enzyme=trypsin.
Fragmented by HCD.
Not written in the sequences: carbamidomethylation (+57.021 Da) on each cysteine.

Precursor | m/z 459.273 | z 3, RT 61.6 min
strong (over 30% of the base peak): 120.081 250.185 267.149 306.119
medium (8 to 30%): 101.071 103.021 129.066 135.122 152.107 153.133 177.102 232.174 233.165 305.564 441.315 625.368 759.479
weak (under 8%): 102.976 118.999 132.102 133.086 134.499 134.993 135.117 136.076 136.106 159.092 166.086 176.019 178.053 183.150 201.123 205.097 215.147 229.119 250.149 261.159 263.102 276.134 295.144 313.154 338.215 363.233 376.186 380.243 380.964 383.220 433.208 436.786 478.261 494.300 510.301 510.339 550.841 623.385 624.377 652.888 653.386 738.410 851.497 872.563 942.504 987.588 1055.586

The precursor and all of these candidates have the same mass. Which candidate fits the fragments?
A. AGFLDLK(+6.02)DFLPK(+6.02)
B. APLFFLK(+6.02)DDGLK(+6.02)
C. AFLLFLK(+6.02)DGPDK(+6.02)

Selected: A, AGFLDLK(+6.02)DFLPK(+6.02). Per candidate, the matched b and y ions number 15 for A, 2 for B and 2 for C.

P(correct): 0.99
Interpreted peaks:
153.13	y1
250.19	y2
510.34	y4
625.37	y5
759.48	y6
380.24	y6++
872.56	y7
436.79	y7++
987.59	y8
494.30	y8++
550.84	y9++
624.38	y10++
652.89	y11++
129.07	b2
276.13	b3
135.12	y1-H2O
136.11	y1-NH3
232.17	y2-H2O
101.07	a2
177.10	GF-CO internal
201.12	LD-CO internal
205.10	GF internal
229.12	LD internal
233.17	FL-CO internal
250.15	K(+6.02)D internal
261.16	FL internal
263.10	DF internal
363.23	DLK(+6.02) internal
376.19	FLD internal
433.21	GFLD internal
478.26	DLK(+6.02)D internal
510.30	LK(+6.02)DF internal
120.08	imm F
653.39	y11++ isotope